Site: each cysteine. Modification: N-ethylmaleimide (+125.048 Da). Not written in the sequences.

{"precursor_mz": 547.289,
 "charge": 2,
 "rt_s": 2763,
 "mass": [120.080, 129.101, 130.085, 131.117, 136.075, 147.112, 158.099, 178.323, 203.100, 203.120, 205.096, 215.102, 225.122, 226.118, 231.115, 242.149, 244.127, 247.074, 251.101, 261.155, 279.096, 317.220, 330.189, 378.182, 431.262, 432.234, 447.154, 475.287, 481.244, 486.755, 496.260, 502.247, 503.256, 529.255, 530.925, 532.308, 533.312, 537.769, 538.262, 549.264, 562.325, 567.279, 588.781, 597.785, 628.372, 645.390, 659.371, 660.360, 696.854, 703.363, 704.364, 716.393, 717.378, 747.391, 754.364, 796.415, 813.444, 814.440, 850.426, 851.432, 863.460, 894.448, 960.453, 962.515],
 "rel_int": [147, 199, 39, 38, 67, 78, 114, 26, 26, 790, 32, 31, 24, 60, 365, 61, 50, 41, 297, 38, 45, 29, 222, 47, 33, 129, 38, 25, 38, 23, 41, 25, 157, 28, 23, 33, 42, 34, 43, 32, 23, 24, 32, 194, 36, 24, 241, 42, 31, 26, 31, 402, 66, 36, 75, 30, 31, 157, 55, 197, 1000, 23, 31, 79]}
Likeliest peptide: MVFGPSSAAVK
How sure: near certain, 99%
Formula: C49H80N12O14S
Peak annotations: 147.112 is y1; 317.220 is y3; 475.287 is y5; 562.325 is y6; 659.371 is y7; 330.189 is y7^2+; 716.393 is y8; 863.460 is y9; 432.234 is y9^2+; 231.115 is b2; 378.182 is b3; 129.101 is y1-H2O; 130.085 is y1-NH3; 203.120 is a2; 205.096 is int(FG); 242.149 is int(AAV); 120.080 is F immonium

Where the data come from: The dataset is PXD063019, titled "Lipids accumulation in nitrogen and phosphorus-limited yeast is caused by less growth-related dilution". Species in the dataset: Yarrowia lipolytica and Rhodotorula toruloides. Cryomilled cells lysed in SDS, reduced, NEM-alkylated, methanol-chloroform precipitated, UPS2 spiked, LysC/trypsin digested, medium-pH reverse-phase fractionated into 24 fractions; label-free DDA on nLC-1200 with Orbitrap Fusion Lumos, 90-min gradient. Sample details: strain: IFO0880; material: cells; method: label-free data-dependent acquisition, Orbitrap Fusion Lumos. The proteins underwent trypsin digestion. Fragmentation mode: HCD.